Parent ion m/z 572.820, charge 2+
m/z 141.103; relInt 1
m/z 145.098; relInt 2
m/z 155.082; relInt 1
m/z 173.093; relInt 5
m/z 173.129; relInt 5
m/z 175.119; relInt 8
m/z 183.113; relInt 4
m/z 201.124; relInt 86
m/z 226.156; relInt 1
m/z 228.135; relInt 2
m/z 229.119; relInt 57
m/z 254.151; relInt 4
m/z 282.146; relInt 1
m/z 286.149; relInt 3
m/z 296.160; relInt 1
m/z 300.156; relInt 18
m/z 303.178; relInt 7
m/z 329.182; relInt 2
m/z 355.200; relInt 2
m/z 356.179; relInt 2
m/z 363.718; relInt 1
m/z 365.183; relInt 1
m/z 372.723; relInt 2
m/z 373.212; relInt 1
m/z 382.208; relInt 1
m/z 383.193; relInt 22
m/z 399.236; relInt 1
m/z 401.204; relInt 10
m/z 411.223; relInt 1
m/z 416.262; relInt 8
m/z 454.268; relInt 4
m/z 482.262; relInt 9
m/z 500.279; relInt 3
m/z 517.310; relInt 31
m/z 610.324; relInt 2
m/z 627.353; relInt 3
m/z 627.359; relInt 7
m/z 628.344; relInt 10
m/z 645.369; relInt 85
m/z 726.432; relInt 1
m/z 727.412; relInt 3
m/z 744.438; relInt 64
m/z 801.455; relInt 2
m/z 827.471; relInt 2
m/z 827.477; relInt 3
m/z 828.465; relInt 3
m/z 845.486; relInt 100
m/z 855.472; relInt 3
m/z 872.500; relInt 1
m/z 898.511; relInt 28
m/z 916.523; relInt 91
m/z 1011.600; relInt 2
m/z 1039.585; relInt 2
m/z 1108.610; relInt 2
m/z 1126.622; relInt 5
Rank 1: DLATVQTLQR
Conf.: 99%
Modifications: none
Matched intensity: 93%
Backbone bonds with an ion: 8 of 9
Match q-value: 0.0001
Order not fixed by the main ion series: D1-L2
Interpreted peaks: 145.098 (internal AT-CO) | 155.082 (internal AT-H2O) | 173.093 (internal AT) | 175.119 (y1) | 201.124 (a2) | 228.135 (internal VQ) | 229.119 (b2) | 282.146 (b3-H2O) | 286.149 (y2-NH3) | 300.156 (b3) | 303.178 (y2) | 329.182 (internal TVQ) | 363.718 (y6-H2O(2+)) | 372.723 (y6(2+)) | 373.212 (a4) | 383.193 (b4-H2O) | 399.236 (y3-NH3) | 401.204 (b4) | 416.262 (y3) | 482.262 (b5-H2O) | 517.310 (y4) | 610.324 (b6-H2O) | 627.359 (y5-H2O) | 628.344 (y5-NH3) | 645.369 (y5) | 726.432 (y6-H2O) | 727.412 (y6-NH3) | 744.438 (y6) | 827.471 (y7-H2O) | 828.465 (y7-NH3) | 845.486 (y7) | 898.511 (y8-H2O) | 916.523 (y8) | 1011.600 (y9-H2O)

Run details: Species listed for the study: Spodoptera frugiperda and Trichoplusia ni. Proteins were subjected to digestion with trypsin. Fragment m/z values are singly charged equivalents where a charge could be assigned, and as recorded otherwise.